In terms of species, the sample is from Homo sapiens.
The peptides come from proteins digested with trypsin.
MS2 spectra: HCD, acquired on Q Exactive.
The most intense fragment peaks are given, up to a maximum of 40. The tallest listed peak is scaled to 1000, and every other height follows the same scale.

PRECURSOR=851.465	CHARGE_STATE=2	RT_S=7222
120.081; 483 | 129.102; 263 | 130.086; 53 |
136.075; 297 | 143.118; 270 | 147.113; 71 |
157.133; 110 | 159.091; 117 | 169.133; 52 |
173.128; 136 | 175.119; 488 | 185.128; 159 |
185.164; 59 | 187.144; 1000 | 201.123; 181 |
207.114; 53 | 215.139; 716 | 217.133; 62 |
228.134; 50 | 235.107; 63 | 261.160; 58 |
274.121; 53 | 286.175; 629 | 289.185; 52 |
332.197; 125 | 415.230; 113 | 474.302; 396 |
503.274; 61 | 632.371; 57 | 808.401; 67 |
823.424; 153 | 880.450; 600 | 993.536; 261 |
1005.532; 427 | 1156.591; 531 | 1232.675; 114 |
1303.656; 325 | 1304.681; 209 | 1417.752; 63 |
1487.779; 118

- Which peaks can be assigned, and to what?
  175.119 y1
474.302 y4
823.424 y7
880.450 y8
993.536 y9
1156.591 y10
1303.656 y11
1487.779 y13
215.139 b2
286.175 b3
187.144 a2
157.133 internal IA-CO
173.128 internal SI-CO
185.128 internal IA
201.123 internal SI
207.114 internal SF-CO
235.107 internal SF
261.160 internal LF
332.197 internal ALF
120.081 imm(F)
136.075 imm(Y)

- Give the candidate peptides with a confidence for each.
  TIALFYLGSFDSIVR
Conf.: confident, 99%

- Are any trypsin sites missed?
  The peptide contains none.

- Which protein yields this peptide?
  3-ketodihydrosphingosine reductase (KDSR, Q06136), residues 302 to 316.

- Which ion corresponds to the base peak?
  m/z 187.144 is a2: the first 2 residues (TI), charge 1+, minus CO.

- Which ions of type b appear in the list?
  b2 and b3.